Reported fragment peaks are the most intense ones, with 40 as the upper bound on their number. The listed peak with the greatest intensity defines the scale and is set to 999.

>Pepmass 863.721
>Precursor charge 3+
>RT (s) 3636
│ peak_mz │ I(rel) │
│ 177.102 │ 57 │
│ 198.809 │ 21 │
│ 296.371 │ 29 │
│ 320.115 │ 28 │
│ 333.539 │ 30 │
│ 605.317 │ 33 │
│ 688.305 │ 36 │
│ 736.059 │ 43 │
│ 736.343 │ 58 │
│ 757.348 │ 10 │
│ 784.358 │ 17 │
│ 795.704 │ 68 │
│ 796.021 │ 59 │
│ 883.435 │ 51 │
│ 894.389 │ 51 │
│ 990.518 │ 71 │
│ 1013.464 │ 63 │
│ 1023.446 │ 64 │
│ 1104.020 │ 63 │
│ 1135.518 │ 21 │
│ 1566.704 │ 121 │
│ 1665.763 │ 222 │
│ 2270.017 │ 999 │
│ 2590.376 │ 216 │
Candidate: GFDPFM[+15.9949]NVVLDDTVEEC[+57.0215]KDNTK
Est. probability: 90%
PTMs: oxidation on M6 and carbamidomethylation on C17 | Molecular formula: C110H169N27O41S2 | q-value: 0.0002 | Protein's organism: Drosophila melanogaster | Measured neutral mass: 2588.141 Da
What each peak is: y5 = 605.317, y7 = 894.389, y14 = 1665.763, y17^2 = 1013.464, y19 = 2270.017, y19^2 = 1135.518, y19^3 = 757.348, b9 = 1023.446, b14 = 1566.704, a2 = 177.102

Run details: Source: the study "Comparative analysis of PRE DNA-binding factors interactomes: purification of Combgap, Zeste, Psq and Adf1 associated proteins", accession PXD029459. The sample was sourced from Drosophila melanogaster. Conditions of this sample: strain: S2 cells; material: nuclear extract; extract: immunoprecipitation eluate. The protein sample was treated with trypsin for digestion. MS/MS acquired on Orbitrap Fusion Lumos.